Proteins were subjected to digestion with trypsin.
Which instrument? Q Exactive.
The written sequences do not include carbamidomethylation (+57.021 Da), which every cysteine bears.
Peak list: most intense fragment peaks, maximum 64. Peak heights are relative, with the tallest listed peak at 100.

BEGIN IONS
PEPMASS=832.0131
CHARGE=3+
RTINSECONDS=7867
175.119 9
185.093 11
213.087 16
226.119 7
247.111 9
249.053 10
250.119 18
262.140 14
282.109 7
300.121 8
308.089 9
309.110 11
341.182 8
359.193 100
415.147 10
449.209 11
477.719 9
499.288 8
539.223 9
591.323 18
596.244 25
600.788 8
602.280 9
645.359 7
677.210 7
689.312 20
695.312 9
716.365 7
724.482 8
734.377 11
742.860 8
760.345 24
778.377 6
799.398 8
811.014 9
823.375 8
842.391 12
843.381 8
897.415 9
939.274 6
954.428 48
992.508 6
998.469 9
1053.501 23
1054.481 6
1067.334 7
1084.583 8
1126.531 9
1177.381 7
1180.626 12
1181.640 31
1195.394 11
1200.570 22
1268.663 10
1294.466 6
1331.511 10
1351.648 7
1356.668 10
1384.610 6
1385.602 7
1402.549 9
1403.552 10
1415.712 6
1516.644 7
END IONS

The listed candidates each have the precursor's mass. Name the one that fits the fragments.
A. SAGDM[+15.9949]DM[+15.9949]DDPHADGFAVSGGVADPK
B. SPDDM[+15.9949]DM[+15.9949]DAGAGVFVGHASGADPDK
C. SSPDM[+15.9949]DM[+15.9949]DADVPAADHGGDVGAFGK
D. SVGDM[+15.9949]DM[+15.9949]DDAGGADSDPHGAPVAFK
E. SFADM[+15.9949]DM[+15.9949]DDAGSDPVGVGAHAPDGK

Answer: B
b and y ions matched in the spectrum: 2 for A, 23 for B, 0 for C, 0 for D and 0 for E.

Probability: 0.99
Peak identities: 185.093 -> b2, 213.087 -> internal PD, 262.140 -> y2, 282.109 -> b3-H2O, 300.121 -> b3, 341.182 -> y3-H2O, 359.193 -> y3, 415.147 -> b4, 449.209 -> y9++, 477.719 -> y10++, 600.788 -> y12++, 602.280 -> y6, 677.210 -> b6, 689.312 -> y7, 742.860 -> y16++, 760.345 -> y8, 778.377 -> y17++, 897.415 -> y9, 939.274 -> b8, 954.428 -> y10, 1053.501 -> y11, 1067.334 -> b10, 1177.381 -> b12-H2O, 1195.394 -> b12, 1200.570 -> y12, 1294.466 -> b13, 1356.668 -> y14